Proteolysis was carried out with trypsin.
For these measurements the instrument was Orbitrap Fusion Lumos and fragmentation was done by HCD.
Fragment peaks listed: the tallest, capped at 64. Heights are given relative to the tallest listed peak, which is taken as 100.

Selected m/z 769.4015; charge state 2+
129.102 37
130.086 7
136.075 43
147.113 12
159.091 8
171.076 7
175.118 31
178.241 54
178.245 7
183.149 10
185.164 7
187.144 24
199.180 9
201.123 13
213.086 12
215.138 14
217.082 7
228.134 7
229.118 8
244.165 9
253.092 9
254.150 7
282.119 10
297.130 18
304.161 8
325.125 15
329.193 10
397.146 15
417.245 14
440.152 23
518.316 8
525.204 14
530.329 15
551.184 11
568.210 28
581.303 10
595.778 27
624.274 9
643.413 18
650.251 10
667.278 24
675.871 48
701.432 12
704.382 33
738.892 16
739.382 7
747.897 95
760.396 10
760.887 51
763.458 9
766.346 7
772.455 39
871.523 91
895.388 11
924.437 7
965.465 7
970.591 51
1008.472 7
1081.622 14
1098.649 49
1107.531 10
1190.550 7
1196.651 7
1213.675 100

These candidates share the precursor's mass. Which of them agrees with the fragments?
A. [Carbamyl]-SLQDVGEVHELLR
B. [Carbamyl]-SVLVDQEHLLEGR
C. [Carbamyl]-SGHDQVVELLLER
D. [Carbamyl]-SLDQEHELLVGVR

Answer: C
Count of matched b and y ions: 4 for A, 2 for B, 19 for C and 2 for D.

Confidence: 0.90
Assigned peaks:
mz,ion
175.118,y1
304.161,y2
417.245,y3
530.329,y4
643.413,y5
772.455,y6
871.523,y7
970.591,y8
1098.649,y9
1213.675,y10
675.871,y11 2+
704.382,y12 2+
325.125,b3
440.152,b4
568.210,b5
667.278,b6
766.346,b7
895.388,b8
1008.472,b9
1081.622,y9-NH3
1196.651,y10-NH3
551.184,b5-NH3
650.251,b6-NH3
297.130,a3
760.396,prec-H2O 2+
760.887,prec-NH3 2+
201.123,int(VE-CO)
228.134,int(QV)
229.118,int(VE)
253.092,int(HD)